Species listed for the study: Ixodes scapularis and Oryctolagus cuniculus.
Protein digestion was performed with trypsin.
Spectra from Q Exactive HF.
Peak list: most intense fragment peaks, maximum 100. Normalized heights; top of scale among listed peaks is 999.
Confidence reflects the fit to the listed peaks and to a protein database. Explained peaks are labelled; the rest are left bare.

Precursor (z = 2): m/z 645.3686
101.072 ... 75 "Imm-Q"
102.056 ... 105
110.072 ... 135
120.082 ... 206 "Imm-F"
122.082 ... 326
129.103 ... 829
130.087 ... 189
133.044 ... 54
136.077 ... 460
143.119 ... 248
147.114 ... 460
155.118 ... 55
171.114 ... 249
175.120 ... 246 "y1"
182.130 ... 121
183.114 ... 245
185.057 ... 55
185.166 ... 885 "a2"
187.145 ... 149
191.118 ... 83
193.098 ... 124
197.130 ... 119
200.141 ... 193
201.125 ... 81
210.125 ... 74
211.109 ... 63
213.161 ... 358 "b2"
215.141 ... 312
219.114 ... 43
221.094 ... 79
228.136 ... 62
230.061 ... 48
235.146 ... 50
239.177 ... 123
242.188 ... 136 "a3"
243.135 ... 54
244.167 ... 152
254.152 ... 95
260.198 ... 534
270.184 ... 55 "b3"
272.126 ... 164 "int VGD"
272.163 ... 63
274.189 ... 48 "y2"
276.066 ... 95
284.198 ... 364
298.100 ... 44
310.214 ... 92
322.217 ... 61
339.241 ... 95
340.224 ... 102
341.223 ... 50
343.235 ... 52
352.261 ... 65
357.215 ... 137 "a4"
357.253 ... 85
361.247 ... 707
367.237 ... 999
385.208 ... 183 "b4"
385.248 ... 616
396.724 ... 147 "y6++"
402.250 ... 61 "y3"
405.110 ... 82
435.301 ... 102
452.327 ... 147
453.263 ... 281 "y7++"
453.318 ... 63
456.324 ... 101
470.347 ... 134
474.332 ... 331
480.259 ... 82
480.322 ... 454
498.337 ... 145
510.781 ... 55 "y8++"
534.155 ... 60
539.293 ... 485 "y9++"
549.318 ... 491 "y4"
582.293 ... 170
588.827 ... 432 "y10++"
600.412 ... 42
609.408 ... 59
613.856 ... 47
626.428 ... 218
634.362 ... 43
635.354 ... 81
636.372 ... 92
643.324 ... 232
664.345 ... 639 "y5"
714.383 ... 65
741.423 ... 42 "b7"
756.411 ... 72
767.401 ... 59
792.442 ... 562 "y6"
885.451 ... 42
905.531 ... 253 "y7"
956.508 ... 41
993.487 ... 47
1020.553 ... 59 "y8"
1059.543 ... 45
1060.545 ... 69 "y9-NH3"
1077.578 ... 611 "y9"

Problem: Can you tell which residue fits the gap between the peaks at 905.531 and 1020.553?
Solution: The difference is 115.022, which corresponds to aspartate (D), residue mass 115.027.

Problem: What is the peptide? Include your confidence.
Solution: IVGDIKDFQVR (0.99)

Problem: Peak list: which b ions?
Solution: b2, b3, b4 and b7.

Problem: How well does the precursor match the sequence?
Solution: Error in ppm: +6.7 (calculated m/z 645.3642).

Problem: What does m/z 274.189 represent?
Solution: That peak, m/z 274.189, is y2: the last 2 residues (VR), charge 1+.